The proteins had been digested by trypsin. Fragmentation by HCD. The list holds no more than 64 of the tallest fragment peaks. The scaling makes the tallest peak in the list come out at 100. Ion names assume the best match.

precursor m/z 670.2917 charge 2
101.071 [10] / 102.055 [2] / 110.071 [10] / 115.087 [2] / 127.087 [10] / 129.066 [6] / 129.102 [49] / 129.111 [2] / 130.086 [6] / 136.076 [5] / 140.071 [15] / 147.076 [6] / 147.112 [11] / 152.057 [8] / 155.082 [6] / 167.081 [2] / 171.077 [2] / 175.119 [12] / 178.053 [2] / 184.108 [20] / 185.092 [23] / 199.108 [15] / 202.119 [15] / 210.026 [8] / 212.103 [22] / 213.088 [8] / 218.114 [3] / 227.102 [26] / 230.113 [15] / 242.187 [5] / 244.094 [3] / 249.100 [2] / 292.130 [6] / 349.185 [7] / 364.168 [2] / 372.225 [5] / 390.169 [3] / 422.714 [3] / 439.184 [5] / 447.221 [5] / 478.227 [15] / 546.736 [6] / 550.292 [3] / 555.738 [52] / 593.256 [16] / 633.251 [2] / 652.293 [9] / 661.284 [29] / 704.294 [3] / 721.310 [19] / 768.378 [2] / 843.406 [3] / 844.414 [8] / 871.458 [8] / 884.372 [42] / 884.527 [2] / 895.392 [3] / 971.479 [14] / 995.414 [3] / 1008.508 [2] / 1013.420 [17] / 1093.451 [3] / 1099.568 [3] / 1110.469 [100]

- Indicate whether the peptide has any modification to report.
  Affirmative: deamidation on N7.

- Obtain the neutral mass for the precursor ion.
  It comes to 1338.569 Da, via (m/z − 1.00728) × 2.

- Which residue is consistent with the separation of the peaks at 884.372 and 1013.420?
  Between the peaks lies a gap of 129.048, matching glutamate (E), for which the residue mass is 129.043.

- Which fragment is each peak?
  - 175.119: y1+
- 349.185: y3+
- 478.227: y4+
- 593.256: y5+
- 721.310: y6+
- 884.372: y7+
- 1013.420: y8+
- 1110.469: y9+
- 555.738: y9++
- 230.113: b2+
- 995.414: y8-H2O+
- 1093.451: y9-NH3+
- 546.736: y9-H2O++
- 212.103: b2-H2O+
- 213.088: b2-NH3+
- 439.184: b4-NH3+
- 101.071: a1+
- 202.119: a2+
- 661.284: parent-H2O++
- 199.108: internal TP
- 227.102: internal PE
- 244.094: internal QN(deam)
- 292.130: internal YQ
- 390.169: internal PEY
- 633.251: internal PEYQN(deam)
- 102.055: imm(E)
- 136.076: imm(Y)

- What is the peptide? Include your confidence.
  QTPEYQN(deam)ESSR (99%)

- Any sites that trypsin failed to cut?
  Zero missed sites.